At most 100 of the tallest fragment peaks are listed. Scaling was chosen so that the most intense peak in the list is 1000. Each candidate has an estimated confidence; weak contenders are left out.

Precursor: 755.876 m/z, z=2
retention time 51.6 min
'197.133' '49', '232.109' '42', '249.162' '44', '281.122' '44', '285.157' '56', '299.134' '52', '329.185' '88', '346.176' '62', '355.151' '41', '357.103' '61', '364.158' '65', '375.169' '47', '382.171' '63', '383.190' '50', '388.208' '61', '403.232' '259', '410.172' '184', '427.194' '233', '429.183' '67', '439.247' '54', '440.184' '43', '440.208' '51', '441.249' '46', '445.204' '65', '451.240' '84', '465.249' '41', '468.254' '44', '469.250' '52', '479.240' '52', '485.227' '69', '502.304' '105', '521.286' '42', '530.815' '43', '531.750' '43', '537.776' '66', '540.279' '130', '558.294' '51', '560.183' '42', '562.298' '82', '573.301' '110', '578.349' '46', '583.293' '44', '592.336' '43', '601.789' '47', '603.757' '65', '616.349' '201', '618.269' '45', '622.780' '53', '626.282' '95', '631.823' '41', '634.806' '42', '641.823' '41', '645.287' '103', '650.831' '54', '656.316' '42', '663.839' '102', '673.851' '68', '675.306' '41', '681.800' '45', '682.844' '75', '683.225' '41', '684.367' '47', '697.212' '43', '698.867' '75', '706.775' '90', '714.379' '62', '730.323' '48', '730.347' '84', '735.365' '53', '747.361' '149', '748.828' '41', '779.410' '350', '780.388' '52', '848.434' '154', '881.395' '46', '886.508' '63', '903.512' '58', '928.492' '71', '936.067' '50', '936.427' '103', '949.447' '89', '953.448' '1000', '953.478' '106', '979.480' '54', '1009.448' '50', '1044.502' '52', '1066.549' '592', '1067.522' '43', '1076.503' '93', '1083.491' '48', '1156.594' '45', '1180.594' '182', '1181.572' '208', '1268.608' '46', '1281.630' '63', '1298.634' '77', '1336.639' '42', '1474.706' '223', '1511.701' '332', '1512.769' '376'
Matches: {"GATTNIC(pam)YNVLDR": 0.99}
Formula: C63H103N19O22S
Calculated mass: 1509.7246 Da
Matched intensity: 39%
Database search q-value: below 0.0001
Protein match: Acetyl-coenzyme A synthetase, cytoplasmic (ACSS2, Q9NR19)
Protein positions: 98-110
Taxon: Homo sapiens
Measured neutral mass: 1509.737 Da
Stretches of unproven order: G1-T3, L11-D12
Peak labels: y7 953.448, y8 1066.549, y6 779.410, y3 403.232, b5-H2O 427.194, y5 616.349, y9 1180.594, precursor-NH3++ 747.361, b6-H2O 540.279, y4 502.304, y7-NH3 936.427, internal TNI 329.185, y11-H2O++ 682.844, b5 445.204, y10 1281.630, b6 558.294, b9 1009.448, b12 1336.639

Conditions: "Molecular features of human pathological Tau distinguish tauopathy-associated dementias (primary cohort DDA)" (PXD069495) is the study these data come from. The sample under study is from Homo sapiens. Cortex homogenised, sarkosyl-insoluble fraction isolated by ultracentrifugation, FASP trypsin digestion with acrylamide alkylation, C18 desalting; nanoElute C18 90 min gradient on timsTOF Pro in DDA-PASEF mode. Proteins were subjected to digestion with trypsin. Spectra were acquired on timsTOF Pro.